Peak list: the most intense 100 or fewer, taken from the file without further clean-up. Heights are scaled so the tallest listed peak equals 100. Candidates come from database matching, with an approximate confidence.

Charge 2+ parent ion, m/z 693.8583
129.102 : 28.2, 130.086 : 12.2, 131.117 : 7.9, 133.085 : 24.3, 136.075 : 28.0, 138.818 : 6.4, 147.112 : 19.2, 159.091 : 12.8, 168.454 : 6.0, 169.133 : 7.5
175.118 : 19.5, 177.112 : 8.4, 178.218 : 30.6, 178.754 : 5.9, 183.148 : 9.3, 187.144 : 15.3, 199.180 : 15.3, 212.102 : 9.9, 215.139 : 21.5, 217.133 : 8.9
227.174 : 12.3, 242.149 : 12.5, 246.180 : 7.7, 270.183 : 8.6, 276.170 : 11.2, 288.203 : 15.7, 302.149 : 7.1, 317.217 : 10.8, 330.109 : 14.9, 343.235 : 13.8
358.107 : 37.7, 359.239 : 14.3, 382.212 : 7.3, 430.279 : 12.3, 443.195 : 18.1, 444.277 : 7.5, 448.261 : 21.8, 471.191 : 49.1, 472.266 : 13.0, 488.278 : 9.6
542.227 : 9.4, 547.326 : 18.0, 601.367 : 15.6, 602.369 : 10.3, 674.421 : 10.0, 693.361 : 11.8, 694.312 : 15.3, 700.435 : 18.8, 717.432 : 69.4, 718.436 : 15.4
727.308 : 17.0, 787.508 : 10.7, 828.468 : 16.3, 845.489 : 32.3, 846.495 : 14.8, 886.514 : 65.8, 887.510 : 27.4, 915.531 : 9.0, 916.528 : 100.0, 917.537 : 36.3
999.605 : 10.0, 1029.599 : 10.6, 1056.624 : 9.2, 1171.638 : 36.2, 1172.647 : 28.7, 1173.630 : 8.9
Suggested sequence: C(pyrocam)DVIAQGIVMAVK
Reliability: likely, 70%
Competing matches: another sequence or form (unlikely, 30%)
Observed mass: 1385.702 Da
Peak identities: y1-H2O+ 129.102, y1-NH3+ 130.086, y1+ 147.112, y2+ 246.180, internal-GIV 270.183, y3+ 317.217, a3+ 330.109, b3+ 358.107, a4+ 443.195, y4+ 448.261, b4+ 471.191, b5+ 542.227, y5+ 547.326, y7+ 717.432, y7+ isotope 718.436, b7+ 727.308, y8-NH3+ 828.468, y8+ 845.489, y8+ isotope 846.495, y9+ 916.528, y9+ isotope 917.537, y10+ 1029.599

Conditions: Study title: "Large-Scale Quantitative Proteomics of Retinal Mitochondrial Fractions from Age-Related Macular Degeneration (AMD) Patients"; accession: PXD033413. The sample analysed here came from Homo sapiens. Sample details: material: retinal pigment epithelium, organelle-enriched fraction; clinical group: no AMD (Minnesota Grading System stage 1). Cleavage enzyme: trypsin. MS/MS acquired on Orbitrap Fusion Lumos.